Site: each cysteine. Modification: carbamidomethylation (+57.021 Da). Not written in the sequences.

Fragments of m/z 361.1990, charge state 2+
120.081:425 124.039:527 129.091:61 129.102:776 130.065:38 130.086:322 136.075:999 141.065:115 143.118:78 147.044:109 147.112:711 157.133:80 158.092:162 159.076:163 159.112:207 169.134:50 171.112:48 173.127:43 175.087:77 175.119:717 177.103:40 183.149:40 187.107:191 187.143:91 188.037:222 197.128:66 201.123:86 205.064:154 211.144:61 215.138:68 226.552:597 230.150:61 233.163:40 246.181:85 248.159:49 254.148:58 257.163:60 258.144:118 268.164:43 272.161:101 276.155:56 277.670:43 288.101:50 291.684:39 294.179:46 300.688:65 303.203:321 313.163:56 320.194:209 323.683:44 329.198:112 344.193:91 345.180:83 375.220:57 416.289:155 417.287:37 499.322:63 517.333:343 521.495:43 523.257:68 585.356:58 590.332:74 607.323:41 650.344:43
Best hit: GM(ox)TIGVK - very strong
PTMs: oxidation on M2 | Formula: C30H56N8O10S | Calculated monoisotopic mass: 720.3840 Da | Observed mass: 720.383 Da | Residues whose order the peaks leave open: G1-M2
Identified fragments:
129.10  y1-18
147.11  y1
517.33  y5
130.09  y1-17
303.20  y3
416.29  y4
205.06  b2
141.07  b2-64
329.20  parent-64^2
272.16  internal TIG
246.18  y2
499.32  y5-18
254.15  internal TIG-18
288.10  b3-18
323.68  y6-18^2

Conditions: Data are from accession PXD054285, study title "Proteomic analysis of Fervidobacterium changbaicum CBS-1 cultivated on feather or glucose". This sample is of Fervidobacterium changbaicum origin. Experimental condition: strain: CBS-1; genome: CP026721. The peptides result from digestion with trypsin. Instrument | Orbitrap Exploris 480.